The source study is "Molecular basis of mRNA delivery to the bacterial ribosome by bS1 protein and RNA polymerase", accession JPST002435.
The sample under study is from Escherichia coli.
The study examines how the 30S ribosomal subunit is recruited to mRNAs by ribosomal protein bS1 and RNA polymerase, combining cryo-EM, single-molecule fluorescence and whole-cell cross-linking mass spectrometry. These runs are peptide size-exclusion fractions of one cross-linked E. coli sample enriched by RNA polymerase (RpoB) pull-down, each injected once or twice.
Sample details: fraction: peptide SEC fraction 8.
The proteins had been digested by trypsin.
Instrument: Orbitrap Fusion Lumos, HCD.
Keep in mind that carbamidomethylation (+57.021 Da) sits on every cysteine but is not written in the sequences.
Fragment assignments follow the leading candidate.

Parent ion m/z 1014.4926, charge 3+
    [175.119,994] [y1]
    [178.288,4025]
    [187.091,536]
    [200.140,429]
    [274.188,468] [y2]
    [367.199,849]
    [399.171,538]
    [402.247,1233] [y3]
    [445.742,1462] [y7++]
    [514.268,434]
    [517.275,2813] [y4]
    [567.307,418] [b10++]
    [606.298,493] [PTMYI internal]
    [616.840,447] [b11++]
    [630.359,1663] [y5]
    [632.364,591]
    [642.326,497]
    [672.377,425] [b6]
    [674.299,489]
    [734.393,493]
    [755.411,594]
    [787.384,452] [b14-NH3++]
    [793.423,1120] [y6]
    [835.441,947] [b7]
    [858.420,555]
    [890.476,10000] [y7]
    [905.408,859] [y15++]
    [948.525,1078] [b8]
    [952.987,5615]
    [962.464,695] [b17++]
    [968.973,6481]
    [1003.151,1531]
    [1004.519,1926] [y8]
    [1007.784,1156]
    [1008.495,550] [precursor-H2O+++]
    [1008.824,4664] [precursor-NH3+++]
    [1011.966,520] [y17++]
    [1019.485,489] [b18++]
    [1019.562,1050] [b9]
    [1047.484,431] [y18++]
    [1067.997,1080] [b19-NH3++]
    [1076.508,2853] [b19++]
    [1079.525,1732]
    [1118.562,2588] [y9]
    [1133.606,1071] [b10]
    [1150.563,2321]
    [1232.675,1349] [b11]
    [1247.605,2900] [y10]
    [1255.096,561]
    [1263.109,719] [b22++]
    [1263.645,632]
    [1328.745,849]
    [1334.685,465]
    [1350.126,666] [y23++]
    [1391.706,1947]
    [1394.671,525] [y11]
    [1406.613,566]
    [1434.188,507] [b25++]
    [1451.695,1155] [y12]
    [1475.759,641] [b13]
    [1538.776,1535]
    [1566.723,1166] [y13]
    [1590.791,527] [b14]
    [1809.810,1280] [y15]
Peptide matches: {"TLKPTMYIANVNEDGFENNPYLDQVR": "good"}
Molecular formula: C134H205N35O44S
Mass error: -1.3 ppm
Matched intensity: 60%
Bond coverage: 20 of 25
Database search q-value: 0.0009
Protein match: Ribosome-binding ATPase YchF (ychF, P0ABU3)
Residues: 198-223
Precursor neutral mass: 3040.456 Da
Order not shown by the fragments: T1-K3, P4-M6, N12-E13